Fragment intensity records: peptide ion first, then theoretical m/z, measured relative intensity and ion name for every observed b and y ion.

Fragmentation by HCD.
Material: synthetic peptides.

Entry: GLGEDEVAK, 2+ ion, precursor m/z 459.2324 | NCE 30
BEGIN PEAKS
#1 147.113:0.040 y1
#2 171.113:0.170 b2
#3 218.150:0.100 y2
#4 228.134:0.030 b3
#5 317.218:0.050 y3
#6 430.722:0.020 y8^2+
#7 446.261:0.050 y4
#8 561.288:0.130 y5
#9 601.246:0.030 b6
#10 690.330:0.060 y6
#11 747.352:1.000 y7
END PEAKS

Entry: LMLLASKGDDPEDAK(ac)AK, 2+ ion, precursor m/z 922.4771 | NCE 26
BEGIN PEAKS
#1 147.113:0.050 y1
#2 218.150:0.080 y2
#3 245.132:0.190 b2
#4 358.216:0.280 b3
#5 388.255:0.080 y3
#6 459.293:0.170 y4
#7 471.300:0.070 b4
#8 542.337:0.080 b5
#9 574.320:0.050 y5
#10 651.812:0.060 y12^2+
#11 687.331:0.080 y13^2+
#12 743.873:0.160 y14^2+
#13 800.415:1.000 y7
#14 915.442:0.080 y8
#15 929.512:0.070 b9
#16 1030.469:0.240 y9
#17 1044.539:0.400 b10
#18 1087.490:0.610 y10
#19 1215.585:0.070 y11
#20 1302.617:0.220 y12
#21 1373.654:0.130 y13
#22 1385.662:0.060 b13
END PEAKS

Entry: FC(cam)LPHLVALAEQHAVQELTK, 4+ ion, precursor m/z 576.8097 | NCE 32
BEGIN PEAKS
#1 147.113:0.628 y1
#2 248.160:0.500 y2
#3 308.106:0.769 b2
#4 328.155:0.782 b5^2+
#5 361.245:0.282 y3
#6 384.697:0.333 b6^2+
#7 421.190:0.141 b3
#8 463.259:0.397 y8^2+
#9 469.749:0.115 b8^2+
#10 490.287:0.141 y4
#11 527.288:0.154 y9^2+
#12 591.809:0.064 y10^2+
#13 596.332:0.551 y16^3+
#14 618.346:0.244 y5
#15 626.331:0.051 b11^2+
#16 627.328:0.526 y11^2+
#17 628.683:0.628 y17^3+
#18 655.302:0.551 b5
#19 666.377:0.256 y18^3+
#20 683.870:0.321 y12^2+
#21 717.414:0.474 y6
#22 719.388:0.885 y13^2+
#23 719.721:0.321 y19^3+
#24 720.042:1.000 b19^3+
#25 768.386:0.205 b6
#26 768.923:0.795 y14^2+
#27 788.451:0.628 y7
#28 794.409:0.077 b14^2+
#29 825.465:0.423 y15^2+
#30 867.455:0.077 b7
#31 893.994:0.192 y16^2+
#32 925.510:0.500 y8
#33 938.492:0.103 b8
#34 942.521:0.256 y17^2+
#35 1053.569:0.103 y9
#36 1079.559:0.038 b19^2+
#37 1182.611:0.103 y10
#38 1253.648:0.154 y11
#39 1437.770:0.051 y13
END PEAKS